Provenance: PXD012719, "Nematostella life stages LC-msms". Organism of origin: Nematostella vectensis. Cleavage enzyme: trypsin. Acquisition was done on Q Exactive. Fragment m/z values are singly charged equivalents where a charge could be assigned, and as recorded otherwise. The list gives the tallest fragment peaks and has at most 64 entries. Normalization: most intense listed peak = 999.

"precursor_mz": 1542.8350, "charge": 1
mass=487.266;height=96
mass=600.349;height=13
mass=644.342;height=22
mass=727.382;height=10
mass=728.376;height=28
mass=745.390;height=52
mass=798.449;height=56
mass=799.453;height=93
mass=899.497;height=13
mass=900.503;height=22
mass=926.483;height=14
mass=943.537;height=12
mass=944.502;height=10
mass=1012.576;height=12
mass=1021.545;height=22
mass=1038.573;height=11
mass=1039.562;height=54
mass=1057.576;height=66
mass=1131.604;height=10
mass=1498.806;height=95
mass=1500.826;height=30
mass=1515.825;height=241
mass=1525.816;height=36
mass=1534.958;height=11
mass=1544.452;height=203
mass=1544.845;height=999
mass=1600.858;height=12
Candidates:
* TNLAMLTPTIPGWK: 0.90
Mods: none
Elemental formula: C71H115N17O19S
Mass error: +0.1 ppm
Share of listed intensity explained: 14%
Bond coverage: 5 of 13
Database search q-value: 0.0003
Precursor neutral mass: 1541.828 Da
Residues whose order the peaks leave open: T1-M5, P8-T9, P11-K14
What each peak is: [(487.266, "y4"), (600.349, "y5"), (644.342, "b6"), (727.382, "b7-H2O"), (745.390, "b7"), (798.449, "y7"), (899.497, "y8"), (1012.576, "y9"), (1525.816, "prec-NH3")]